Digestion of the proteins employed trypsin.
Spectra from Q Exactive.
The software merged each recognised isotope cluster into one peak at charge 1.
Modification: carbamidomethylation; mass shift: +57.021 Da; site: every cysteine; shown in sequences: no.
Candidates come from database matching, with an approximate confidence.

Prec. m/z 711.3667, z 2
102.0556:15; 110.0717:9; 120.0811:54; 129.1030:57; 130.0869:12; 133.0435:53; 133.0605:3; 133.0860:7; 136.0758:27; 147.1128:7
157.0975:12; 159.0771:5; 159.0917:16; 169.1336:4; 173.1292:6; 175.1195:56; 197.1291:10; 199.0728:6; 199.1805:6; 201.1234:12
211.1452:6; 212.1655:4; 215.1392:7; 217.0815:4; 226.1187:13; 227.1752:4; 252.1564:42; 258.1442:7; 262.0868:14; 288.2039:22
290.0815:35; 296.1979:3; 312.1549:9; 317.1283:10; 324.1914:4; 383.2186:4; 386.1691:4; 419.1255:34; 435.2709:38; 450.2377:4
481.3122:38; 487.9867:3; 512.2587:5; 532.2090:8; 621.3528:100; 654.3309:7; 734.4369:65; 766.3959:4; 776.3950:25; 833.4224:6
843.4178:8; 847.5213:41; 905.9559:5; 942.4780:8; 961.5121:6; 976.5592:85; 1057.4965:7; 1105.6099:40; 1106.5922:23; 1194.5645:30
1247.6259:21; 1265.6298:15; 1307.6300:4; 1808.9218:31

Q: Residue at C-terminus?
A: It is arginine (R).

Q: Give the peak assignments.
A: [(175.1195, "y1"), (288.2039, "y2"), (435.2709, "y3"), (621.3528, "y4"), (734.4369, "y5"), (847.5213, "y6"), (976.5592, "y7"), (1105.6099, "y8"), (1265.6298, "y9"), (157.0975, "b2"), (317.1283, "b3"), (1247.6259, "b10"), (129.1030, "a2"), (199.1805, "int. LL-CO"), (227.1752, "int. LL"), (262.0868, "int. CE-CO"), (290.0815, "int. CE"), (419.1255, "int. CEE"), (532.2090, "int. CEEL"), (102.0556, "Imm-E"), (120.0811, "Imm-F"), (133.0435, "Imm-C(cam)"), (159.0917, "Imm-W")]

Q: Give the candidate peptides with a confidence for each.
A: GVCEELLWFLR
Certainty: near certain, 99%
Close rivals: nothing close

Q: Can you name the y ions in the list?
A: y1, y2, y3, y4, y5, y6, y7, y8 and y9.

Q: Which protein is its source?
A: Bifunctional dihydrofolate reductase-thymidylate synthase (Q27783), residues 297 to 307.

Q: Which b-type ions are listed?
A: b2, b3 and b10.